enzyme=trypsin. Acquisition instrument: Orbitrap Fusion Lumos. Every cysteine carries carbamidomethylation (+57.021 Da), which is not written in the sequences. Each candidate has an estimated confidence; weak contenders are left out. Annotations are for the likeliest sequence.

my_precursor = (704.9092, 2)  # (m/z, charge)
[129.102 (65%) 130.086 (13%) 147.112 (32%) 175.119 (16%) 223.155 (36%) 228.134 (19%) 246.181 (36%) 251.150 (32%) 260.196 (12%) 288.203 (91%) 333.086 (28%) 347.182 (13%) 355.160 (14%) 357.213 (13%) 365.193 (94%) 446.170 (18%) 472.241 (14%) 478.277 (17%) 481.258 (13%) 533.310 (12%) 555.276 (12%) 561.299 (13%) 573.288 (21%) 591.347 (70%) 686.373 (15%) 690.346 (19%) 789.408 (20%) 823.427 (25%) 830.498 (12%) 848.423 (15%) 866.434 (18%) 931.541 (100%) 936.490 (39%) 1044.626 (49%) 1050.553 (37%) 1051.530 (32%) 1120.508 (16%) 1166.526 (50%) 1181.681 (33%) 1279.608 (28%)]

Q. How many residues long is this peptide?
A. Residue count: 13.

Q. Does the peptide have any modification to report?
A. Negative.

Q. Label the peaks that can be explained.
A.
147.112 → y1
246.181 → y2
830.498 → y8
931.541 → y9
1044.626 → y10
1181.681 → y11
591.347 → y11++
228.134 → b2
365.193 → b3
478.277 → b4
866.434 → b8
1050.553 → b10
129.102 → y1-H2O
130.086 → y1-NH3
347.182 → b3-H2O
848.423 → b8-H2O
481.258 → b9-H2O++
223.155 → internal HI-CO
251.150 → internal HI
357.213 → internal ATLA

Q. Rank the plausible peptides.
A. VQHITDATLAIVK (99%)

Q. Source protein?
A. Acylglycerol kinase, mitochondrial (AGK, Q53H12), residues 172 to 184.

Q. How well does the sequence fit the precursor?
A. Taking 704.9116 as the calculated m/z, the error equals -3.3 ppm.

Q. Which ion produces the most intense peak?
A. The signal at m/z 931.541 corresponds to y9, namely the last 9 residues (TDATLAIVK), charge 1+.

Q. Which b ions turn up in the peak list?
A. b2, b3, b4, b8 and b10.